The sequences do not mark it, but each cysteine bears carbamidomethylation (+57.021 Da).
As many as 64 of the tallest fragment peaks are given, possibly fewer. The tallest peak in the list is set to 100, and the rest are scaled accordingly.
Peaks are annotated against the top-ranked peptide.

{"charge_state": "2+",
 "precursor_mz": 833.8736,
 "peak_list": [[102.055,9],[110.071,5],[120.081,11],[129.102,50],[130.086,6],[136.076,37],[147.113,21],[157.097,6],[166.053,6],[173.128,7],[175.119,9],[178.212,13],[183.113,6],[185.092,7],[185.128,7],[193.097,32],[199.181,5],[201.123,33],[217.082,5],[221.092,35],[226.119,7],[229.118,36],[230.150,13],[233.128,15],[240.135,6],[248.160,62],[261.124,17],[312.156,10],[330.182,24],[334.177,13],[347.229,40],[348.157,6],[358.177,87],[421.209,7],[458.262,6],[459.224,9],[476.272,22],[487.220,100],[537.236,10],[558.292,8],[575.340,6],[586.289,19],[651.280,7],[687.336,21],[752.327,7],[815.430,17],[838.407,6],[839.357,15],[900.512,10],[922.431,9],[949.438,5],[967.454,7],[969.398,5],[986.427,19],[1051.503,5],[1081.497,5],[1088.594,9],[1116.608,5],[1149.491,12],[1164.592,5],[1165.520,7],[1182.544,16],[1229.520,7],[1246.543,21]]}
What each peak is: 136.08 [imm Y]; 221.09 [b2]; 193.10 [a2]; 1246.54 [y10]; 986.43 [y8]; 1182.54 [y10-CH4SO]; 839.36 [y7]; 334.18 [b3]; 1149.49 [y9]; 120.08 [imm F]; 537.24 [y4]; 922.43 [y8-CH4SO]; 102.06 [imm E]; 752.33 [y6]; 651.28 [y5]; 421.21 [b4]; 1229.52 [y10-NH3]; 348.16 [internal-SPY]; 166.05 [y1]; 969.40 [y8-NH3]
ID: GYLSPYFSTNKENM[Oxidation] - 0.99
Theoretical neutral mass: 1665.7345 Da; Matched intensity: 27%; Stretches of unproven order: G1-Y2, K11-N13

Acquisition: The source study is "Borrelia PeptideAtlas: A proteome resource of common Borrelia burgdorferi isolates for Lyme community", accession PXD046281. In terms of species, the sample is from Borreliella burgdorferi. Sample conditions: run type: fraction series; strain: B31-5A4; extract: total proteome, high pH reversed-phase fractionation; fraction: fraction 6.